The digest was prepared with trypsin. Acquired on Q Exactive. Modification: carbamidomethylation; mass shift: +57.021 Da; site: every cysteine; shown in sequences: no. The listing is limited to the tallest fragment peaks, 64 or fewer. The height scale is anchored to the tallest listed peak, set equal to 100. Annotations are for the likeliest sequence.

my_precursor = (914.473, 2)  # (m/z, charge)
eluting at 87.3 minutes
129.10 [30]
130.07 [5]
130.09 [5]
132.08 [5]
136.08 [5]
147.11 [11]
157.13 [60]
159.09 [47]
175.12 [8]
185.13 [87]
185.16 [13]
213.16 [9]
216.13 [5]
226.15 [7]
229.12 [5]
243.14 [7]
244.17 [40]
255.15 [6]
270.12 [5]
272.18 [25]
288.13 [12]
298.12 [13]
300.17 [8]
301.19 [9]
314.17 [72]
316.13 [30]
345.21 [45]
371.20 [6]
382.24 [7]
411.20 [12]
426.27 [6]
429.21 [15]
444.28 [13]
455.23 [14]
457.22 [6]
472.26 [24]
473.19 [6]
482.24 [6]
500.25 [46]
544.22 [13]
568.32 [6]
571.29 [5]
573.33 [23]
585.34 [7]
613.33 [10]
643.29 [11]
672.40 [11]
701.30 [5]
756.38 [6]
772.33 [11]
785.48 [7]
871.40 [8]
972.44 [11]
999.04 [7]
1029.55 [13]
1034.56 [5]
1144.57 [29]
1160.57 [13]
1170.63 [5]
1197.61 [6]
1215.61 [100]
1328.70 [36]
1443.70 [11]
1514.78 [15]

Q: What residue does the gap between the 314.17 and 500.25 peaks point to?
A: Peak-to-peak difference 186.08; matches tryptophan (W), residue mass 186.08.

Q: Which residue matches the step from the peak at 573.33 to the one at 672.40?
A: The gap is 99.07, which matches valine (V), residue mass 99.07.

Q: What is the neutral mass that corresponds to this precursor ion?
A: Evaluating 2 × (m/z − 1.00728) gives 1826.931 Da.

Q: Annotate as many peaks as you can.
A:
ion	m/z
y1+ +K	147.11
y2+ +P	244.17
y3+ +T	345.21
y4+ +V	444.28
y5+ +E	573.33
y6+ +V	672.40
y7+ +L	785.48
y9+ +DE	1029.55
y10+ +D	1144.57
y11+ +A	1215.61
y12+ +I	1328.70
y13+ +W	1514.78
b2+ +AL	185.13
b3+ +E	314.17
b4+ +W	500.25
b5+ +I	613.33
y1-H2O+	129.10
y1-NH3+	130.09
y2-H2O+	226.15
y4-H2O+	426.27
y11-H2O+	1197.61
b4-H2O+	482.24
a2+	157.13
a4+	472.26
a5+	585.34
internal LV-CO	185.16
internal LV	213.16
internal VE	229.12
internal LE	243.14
internal WI-CO	272.18
internal EW-CO	288.13
internal EW-H2O	298.12
internal WI	300.17
internal EW	316.13
internal LEW-H2O	411.20
internal LEW	429.21
internal DDEL	473.19
imm(W)	159.09

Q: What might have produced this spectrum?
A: ALEWIADDELVEVTPK
Estimated probability: 99%
Alternatives: none close

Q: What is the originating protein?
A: Large ribosomal subunit assembly factor BipA (typA, Q1D6Z7), residues 569 to 584.